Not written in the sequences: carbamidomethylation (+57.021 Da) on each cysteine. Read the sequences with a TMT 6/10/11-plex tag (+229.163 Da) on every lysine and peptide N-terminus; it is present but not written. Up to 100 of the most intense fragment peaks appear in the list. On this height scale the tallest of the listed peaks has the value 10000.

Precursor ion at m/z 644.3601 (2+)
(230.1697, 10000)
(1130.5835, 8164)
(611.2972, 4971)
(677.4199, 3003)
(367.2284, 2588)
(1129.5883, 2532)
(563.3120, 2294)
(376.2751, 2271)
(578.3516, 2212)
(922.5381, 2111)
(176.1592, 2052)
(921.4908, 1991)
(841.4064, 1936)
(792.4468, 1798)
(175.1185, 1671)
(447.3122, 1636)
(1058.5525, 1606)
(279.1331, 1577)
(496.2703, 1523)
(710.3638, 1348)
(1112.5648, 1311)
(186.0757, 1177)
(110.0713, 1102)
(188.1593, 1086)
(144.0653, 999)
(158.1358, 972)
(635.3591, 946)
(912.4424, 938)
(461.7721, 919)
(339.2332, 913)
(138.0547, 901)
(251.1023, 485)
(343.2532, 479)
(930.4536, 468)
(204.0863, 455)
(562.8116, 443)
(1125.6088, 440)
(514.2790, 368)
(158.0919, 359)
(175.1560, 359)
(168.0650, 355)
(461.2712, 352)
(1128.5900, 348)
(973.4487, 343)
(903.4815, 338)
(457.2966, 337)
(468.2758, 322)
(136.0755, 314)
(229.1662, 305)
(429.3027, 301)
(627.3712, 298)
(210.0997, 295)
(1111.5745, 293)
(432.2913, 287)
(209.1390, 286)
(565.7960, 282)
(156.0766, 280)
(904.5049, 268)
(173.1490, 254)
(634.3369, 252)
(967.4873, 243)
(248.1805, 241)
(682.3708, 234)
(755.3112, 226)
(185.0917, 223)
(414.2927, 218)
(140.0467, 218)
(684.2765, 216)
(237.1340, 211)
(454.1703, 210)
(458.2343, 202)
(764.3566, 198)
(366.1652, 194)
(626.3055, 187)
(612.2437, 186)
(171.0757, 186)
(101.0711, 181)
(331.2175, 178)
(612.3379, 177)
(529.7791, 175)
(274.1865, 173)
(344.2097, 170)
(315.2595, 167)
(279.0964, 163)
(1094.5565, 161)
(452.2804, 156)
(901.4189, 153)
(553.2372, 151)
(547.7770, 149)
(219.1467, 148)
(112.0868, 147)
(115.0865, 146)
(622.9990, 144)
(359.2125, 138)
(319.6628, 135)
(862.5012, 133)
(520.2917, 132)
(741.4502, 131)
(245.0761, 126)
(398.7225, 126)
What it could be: {"HEDVMAK": 0.99}
Modified residues: only the fixed ones
Elemental formula: C50[13C]8H96N12[15N]2O16S
Intensity explained: 47%
Backbone bonds with an ion: 6 of 6
Residues the ladder does not order: none
Fragment matches: 376.2751 = y1 +K; 447.3122 = y2 +A; 578.3516 = y3 +M; 677.4199 = y4 +V; 792.4468 = y5 +D; 921.4908 = y6 +E; 367.2284 = b1 +H; 496.2703 = b2 +E; 611.2972 = b3 +D; 710.3638 = b4 +V; 841.4064 = b5 +M; 912.4424 = b6 +A; 429.3027 = y2-H2O; 903.4815 = y6-H2O; 339.2332 = a1; 468.2758 = a2; 682.3708 = a4; 635.3591 = parent-H2O++; 110.0713 = immonium H; 230.1697 = tag ion

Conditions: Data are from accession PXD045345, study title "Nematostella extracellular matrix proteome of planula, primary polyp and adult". Taxon: Nematostella vectensis. Recorded for this sample: material: decellularized mesoglea (extracellular matrix). Proteins were digested with trypsin. The instrument was Q Exactive.